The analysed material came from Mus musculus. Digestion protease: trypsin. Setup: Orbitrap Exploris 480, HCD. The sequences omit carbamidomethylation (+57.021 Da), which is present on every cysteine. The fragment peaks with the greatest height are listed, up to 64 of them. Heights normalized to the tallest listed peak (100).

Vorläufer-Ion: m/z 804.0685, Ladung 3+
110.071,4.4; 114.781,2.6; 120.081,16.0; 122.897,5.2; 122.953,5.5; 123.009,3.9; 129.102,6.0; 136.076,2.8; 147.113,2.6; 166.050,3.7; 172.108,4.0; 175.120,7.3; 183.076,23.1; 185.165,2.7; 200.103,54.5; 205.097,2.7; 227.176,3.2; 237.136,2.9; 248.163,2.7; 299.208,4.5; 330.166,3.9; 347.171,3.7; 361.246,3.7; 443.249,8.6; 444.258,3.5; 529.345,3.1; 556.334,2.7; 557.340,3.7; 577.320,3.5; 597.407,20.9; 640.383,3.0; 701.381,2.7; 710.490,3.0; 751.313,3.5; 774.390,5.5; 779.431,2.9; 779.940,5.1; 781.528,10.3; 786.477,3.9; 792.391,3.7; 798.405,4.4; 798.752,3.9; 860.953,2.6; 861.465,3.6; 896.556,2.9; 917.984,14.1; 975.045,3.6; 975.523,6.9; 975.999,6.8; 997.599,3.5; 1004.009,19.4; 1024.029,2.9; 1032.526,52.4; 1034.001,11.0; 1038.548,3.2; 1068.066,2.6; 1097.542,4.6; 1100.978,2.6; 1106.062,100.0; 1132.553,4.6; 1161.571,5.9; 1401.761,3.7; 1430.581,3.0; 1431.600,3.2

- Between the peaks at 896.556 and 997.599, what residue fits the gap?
  A residue mass of 101.048, that of threonine (T), matches the observed gap of 101.043.

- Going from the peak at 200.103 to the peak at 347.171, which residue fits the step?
  The distance between the peaks is 147.068, which fits the residue mass of phenylalanine (F), 147.068.

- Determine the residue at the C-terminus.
  Arginine [R].

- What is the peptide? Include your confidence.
  AQFGGDNYRPFCTDALPLLVR
Match confidence: firm, 99%
Close rivals: n/a

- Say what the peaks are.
  imm(F) 120.081, imm(Y) 136.076, a2 172.108, y1 175.120, b2-NH3 183.076, b2 200.103, int FG 205.097, int LL 227.176, y5++ 299.208, b3 347.171, y5 597.407, y12++ 701.381, y6 710.490, y13++ 779.431, y7 781.528, y8 896.556, y15++ 917.984, y9 997.599, y17++ 1004.009, y18++ 1032.526, y19-NH3++ 1097.542, y19++ 1106.062, y20-NH3++ 1161.571, y12 1401.761

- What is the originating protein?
  Importin-5 (Ipo5, Q8BKC5), residues 933 to 953.

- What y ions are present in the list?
  y1, y5, y6, y7, y8, y9, y12, y13, y15, y17, y18 and y19.